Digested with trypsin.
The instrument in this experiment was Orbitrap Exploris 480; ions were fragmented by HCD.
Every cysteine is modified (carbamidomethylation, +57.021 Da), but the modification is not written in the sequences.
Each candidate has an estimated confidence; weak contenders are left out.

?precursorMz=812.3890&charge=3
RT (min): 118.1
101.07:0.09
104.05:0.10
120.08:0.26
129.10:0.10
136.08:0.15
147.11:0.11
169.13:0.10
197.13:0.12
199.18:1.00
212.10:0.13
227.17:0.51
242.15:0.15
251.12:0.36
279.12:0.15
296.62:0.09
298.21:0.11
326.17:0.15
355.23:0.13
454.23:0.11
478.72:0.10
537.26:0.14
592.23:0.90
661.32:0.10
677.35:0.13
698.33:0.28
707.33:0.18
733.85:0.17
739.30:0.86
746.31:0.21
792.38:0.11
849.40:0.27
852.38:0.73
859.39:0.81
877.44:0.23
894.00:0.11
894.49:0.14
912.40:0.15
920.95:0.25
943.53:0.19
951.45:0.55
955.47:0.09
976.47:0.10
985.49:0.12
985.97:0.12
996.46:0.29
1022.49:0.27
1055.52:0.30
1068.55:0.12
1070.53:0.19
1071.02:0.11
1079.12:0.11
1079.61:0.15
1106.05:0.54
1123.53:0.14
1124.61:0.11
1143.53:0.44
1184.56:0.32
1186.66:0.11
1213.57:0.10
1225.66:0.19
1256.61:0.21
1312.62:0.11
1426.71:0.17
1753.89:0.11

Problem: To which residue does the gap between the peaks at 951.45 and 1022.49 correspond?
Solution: Gap 71.04: alanine (A), residue mass 71.04.

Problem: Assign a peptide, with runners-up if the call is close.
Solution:
  DRPDFDLPVEQTAVLFPCCR: 0.99

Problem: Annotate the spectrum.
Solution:
- 101.07: immonium Q
- 120.08: immonium F
- 169.13: internal PV-CO
- 197.13: internal PV
- 296.62: y4++
- 326.17: internal DLP
- 454.23: internal PVEQ
- 478.72: b8++
- 592.23: y4+
- 698.33: b12-H2O++
- 707.33: b12++
- 733.85: b13-H2O++
- 739.30: y5+
- 746.31: b6+
- 792.38: b14++
- 852.38: y6+
- 859.39: b7+
- 951.45: y7+
- 976.47: y16++
- 1022.49: y8+
- 1055.52: b9+
- 1123.53: y9+
- 1184.56: b10+
- 1312.62: b11+
Probable second peptide in the scan: LIAGLESPTEGLIFFGDEDASKK [z=3] - y1+ 147.11, b2+ 227.17, b3+ 298.21, b4+ 355.23, y6+ 677.35, y8+ 849.40, y9+ 996.46, b11+ 1068.55, y10+ 1143.53, y11+ 1256.61, y13+ 1426.71